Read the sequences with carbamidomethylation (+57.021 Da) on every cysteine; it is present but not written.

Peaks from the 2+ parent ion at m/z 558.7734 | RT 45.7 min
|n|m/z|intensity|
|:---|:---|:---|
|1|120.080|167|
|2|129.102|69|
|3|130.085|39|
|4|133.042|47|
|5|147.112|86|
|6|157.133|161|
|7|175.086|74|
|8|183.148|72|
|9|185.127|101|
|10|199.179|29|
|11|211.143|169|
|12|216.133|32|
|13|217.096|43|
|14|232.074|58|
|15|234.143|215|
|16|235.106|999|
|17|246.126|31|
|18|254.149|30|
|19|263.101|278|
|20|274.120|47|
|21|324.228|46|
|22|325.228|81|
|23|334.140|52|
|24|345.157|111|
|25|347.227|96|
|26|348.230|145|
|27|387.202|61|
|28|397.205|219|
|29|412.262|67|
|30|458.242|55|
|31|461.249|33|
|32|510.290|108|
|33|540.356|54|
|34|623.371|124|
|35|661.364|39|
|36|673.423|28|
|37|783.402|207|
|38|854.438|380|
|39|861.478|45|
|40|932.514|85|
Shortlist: {"DFACLLYSK": "confident"}
Molecular formula: C51H77N11O15S | Calculated monoisotopic mass: 1115.5321 Da | Intensity explained: 71% | Bond coverage: 7 of 8 | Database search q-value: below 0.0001 | Protein's organism: Caenorhabditis elegans
Peak labels:
m/z 120.08: immonium F
m/z 129.10: y1-H2O
m/z 130.09: y1-NH3
m/z 133.04: immonium C(cam)
m/z 147.11: y1
m/z 216.13: y2-H2O
m/z 232.07: AC internal
m/z 234.14: y2
m/z 235.11: a2
m/z 246.13: CL-CO internal
m/z 263.10: b2
m/z 274.12: CL internal
m/z 334.14: b3
m/z 345.16: ACL internal
m/z 387.20: CLL internal
m/z 397.21: y3
m/z 458.24: ACLL internal
m/z 510.29: y4
m/z 623.37: y5
m/z 783.40: y6
m/z 854.44: y7

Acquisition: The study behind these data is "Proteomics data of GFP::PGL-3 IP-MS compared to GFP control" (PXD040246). The sample material stems from Caenorhabditis elegans. Recorded for this sample: material: embryos; treatment: heat stress (26 °C); extract: GFP-Trap immunoprecipitation. The peptides come from proteins digested with trypsin. Acquisition details: instrument Orbitrap Exploris 480, fragmentation HCD.